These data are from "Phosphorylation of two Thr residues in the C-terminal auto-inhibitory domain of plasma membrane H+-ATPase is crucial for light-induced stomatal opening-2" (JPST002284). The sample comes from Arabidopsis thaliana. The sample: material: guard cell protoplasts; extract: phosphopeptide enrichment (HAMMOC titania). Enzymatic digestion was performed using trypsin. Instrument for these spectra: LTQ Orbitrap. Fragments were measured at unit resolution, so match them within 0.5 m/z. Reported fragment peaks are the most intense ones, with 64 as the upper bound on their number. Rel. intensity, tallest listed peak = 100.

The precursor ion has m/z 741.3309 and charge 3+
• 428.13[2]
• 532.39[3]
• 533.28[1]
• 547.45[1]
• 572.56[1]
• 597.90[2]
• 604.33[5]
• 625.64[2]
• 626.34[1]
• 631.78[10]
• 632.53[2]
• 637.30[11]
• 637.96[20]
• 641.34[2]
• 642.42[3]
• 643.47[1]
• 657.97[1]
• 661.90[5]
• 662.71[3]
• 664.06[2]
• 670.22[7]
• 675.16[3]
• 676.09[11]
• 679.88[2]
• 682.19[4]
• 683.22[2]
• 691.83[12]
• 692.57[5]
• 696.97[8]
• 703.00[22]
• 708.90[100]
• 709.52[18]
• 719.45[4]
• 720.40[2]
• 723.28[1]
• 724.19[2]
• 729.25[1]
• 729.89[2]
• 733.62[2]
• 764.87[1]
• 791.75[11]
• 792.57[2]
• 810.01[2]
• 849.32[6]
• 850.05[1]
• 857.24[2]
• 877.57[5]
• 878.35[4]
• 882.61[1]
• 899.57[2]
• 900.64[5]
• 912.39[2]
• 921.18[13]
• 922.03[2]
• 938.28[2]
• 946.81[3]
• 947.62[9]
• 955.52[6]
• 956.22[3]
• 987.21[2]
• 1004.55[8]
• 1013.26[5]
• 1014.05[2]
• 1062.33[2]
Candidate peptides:
* VDS(ph)SGDVC(cam)GATFKVDAETKR	favoured, 70%
* VDSS(ph)GDVC(cam)GATFKVDAETKR	outside chance, 30%
The peaks do not settle the modification site.
Labelled peaks, taking the likeliest candidate:
- parent-H3PO4+++, 708.90
- b13++, 703.00
- y17++, 921.18
- y14++, 791.75
- y18++, 1004.55
- y18-H3PO4++, 955.52
- y16++, 877.57
- y19-H3PO4++, 1013.26
- y5+, 604.33
- y12++, 661.90
- y6+, 719.45
- b7-H3PO4+, 642.42
- y10++, 597.90
- y6+ M+1, 720.40
- b7-H3PO4+ M+1, 643.47